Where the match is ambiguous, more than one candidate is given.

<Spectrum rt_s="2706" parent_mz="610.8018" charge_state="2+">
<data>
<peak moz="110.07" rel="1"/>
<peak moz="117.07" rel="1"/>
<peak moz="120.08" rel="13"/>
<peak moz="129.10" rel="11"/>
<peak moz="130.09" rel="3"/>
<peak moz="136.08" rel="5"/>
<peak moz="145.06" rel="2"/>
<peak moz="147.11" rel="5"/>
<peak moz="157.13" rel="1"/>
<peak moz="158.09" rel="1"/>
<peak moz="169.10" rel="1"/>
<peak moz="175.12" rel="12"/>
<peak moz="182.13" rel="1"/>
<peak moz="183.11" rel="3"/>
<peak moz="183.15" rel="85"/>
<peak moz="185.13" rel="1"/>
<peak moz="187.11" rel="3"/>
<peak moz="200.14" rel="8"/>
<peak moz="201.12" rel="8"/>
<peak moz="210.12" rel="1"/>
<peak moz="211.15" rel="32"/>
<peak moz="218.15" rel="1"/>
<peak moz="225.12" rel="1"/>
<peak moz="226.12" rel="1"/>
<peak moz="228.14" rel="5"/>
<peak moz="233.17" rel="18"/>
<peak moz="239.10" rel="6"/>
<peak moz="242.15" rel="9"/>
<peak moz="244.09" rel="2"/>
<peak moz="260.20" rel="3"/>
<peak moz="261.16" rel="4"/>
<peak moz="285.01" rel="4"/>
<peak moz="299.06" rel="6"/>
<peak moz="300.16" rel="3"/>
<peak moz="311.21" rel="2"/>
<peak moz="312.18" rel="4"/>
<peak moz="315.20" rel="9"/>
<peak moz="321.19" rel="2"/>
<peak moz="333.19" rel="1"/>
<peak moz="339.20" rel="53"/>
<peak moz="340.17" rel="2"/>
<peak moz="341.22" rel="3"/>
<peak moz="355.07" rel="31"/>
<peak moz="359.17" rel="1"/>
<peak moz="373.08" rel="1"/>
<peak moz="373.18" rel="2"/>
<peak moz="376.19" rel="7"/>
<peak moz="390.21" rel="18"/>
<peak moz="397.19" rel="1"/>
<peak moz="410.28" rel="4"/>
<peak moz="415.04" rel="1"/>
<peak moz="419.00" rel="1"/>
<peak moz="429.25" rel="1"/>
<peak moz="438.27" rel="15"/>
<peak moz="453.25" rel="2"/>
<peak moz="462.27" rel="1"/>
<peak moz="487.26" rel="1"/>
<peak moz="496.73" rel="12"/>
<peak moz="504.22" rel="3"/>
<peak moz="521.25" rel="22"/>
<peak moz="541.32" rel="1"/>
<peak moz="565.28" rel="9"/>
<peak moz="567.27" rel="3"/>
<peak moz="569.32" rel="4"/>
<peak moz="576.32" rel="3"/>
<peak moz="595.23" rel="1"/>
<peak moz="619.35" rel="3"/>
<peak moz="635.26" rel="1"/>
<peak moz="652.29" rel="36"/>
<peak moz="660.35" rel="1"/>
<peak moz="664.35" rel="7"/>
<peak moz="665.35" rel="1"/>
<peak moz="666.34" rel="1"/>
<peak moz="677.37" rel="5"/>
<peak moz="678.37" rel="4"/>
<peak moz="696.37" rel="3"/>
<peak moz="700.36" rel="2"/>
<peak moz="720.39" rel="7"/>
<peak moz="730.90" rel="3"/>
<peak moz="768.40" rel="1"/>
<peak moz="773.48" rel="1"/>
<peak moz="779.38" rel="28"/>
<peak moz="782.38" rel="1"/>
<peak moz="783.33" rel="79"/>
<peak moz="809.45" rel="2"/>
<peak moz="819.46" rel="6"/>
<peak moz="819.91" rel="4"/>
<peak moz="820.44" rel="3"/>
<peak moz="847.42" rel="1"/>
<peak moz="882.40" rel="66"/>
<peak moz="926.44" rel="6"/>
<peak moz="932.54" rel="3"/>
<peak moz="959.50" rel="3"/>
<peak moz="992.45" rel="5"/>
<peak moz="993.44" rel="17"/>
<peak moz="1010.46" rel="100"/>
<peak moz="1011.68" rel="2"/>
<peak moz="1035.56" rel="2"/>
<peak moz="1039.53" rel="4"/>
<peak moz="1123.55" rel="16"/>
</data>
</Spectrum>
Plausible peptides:
* PIQVMMMGSAR (firm, 99%)
Mods: none; Theoretical neutral mass: 1219.5876 Da; Bond coverage: 9 of 10; From protein: Cyclin-dependent kinase inhibitor 2A (CDKN2A, P42771); Protein's organism: Homo sapiens
Assigned peaks: 1010.46: y9 | 183.15: a2 | 783.33: y7 | 882.40: y8 | 339.20: b3 | 652.29: y6 | 211.15: b2 | 521.25: y5 | 390.21: y4 | 993.44: y9-17 | 1123.55: y10 | 438.27: b4 | 496.73: y9-18(2+) | 175.12: y1 | 242.15: internal IQ | 200.14: internal QV-28 | 228.14: internal QV | 992.45: y9-18 | 410.28: a4 | 569.32: b5 | 341.22: internal IQV | 504.22: y5-17 | 311.21: a3 | 145.06: internal GS | 373.18: y4-17 | 700.36: b6 | 321.19: b3-18 | 635.26: y6-17 | 541.32: a5 | 117.07: internal GS-28 | 359.17: internal QVM | 333.19: y3 | 158.09: y1-17

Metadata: The sample originates from Homo sapiens. Digestion: trypsin. The method of fragmentation was HCD.